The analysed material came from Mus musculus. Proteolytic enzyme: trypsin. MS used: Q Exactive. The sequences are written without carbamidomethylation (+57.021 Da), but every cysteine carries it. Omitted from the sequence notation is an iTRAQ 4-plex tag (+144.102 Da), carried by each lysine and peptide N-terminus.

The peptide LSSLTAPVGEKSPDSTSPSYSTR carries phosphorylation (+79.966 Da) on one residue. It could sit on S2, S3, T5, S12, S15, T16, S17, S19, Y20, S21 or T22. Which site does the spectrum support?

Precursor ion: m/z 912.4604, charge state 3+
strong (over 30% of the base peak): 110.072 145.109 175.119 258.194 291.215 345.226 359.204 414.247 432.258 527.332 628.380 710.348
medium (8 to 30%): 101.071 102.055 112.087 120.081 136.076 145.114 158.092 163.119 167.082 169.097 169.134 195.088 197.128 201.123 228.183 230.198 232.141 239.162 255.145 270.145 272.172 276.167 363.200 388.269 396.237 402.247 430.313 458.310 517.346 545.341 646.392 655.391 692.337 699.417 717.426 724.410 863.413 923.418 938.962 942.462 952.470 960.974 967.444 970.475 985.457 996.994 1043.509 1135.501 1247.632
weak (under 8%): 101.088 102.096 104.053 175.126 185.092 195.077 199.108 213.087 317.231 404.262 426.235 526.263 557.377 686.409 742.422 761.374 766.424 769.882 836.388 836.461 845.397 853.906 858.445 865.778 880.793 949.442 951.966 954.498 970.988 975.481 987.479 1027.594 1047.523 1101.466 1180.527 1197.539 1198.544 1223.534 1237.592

The ions y9 at 985.457 and y11 at 1197.539 fit S12 and not S15. Agreement with y9 at 985.457 and y11 at 1197.539 is found for S12 but not for T16. When tested against y9 at 985.457 and y11 at 1197.539, the placement at S12 holds and the placement at S17 does not. The modification is located at S12, i.e. LSSLTAPVGEKS[Phospho]PDSTSPSYSTR.

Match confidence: 0.85
Ions assigned: 102.055 Imm-E; 112.087 Imm-R-NH3; 136.076 Imm-Y; 145.109 intact tag; 158.092 y1-NH3; 167.082 internal-SP-H2O; 169.097 internal-AP; 169.134 internal-PV-CO; 175.119 y1; 185.092 internal-SP; 197.128 internal-PV; 201.123 internal-SL; 213.087 internal-PD; 230.198 a1; 258.194 b1; 270.145 internal-TAP; 276.167 y2; 317.231 a2; 345.226 b2; 363.200 y3; 402.247 internal-EK; 404.262 a3; 414.247 b3-H2O; 432.258 b3; 517.346 a4; 526.263 y4; 527.332 b4-H2O; 545.341 b4; 628.380 b5-H2O; 646.392 b5; 655.391 internal-PVGEK; 686.409 b11^2; 692.337 y6-H2O; 699.417 b6-H2O; 710.348 y6; 717.426 b6; 769.882 y13-H3PO4^2; 967.444 y9-H2O; 985.457 y9; 1197.539 y11; 1198.544 y11 13C